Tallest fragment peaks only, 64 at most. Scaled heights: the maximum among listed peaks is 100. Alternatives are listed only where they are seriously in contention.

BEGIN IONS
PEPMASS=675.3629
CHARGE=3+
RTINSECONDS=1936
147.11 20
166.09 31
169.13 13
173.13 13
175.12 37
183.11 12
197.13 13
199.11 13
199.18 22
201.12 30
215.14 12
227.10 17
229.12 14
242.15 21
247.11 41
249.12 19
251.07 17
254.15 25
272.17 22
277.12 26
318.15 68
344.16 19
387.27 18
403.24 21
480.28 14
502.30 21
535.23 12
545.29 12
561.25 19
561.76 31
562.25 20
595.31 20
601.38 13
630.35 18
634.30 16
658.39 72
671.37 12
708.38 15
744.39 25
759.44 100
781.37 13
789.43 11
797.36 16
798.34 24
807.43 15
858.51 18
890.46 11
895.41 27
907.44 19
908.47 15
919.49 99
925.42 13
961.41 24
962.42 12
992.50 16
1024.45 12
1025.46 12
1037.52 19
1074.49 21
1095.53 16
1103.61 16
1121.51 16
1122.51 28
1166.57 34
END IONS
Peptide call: LQVEHTVTEEVTGVDLVR
Confidence in the match: 99%
Theoretical neutral mass: 2023.0586 Da | Mass error: +4.1 ppm | Cleavages seen: 11 of 17 | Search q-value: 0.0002
Peak annotations: {"175.12": "y1+", "387.27": "y3+", "502.30": "y4+", "601.38": "y5+", "658.39": "y6+", "759.44": "y7+", "858.51": "y8+", "242.15": "b2+", "807.43": "b7+", "908.47": "b8+", "1037.52": "b9+", "1166.57": "b10+", "789.43": "b7-H2O+", "890.46": "b8-H2O+"}

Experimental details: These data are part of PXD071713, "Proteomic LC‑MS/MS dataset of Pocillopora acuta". Source organism: Pocillopora acuta. Sample conditions: material: whole larvae (pool of 10); time: planula larva. The digest was prepared with trypsin. Precursors were fragmented using HCD; instrument: Q Exactive HF.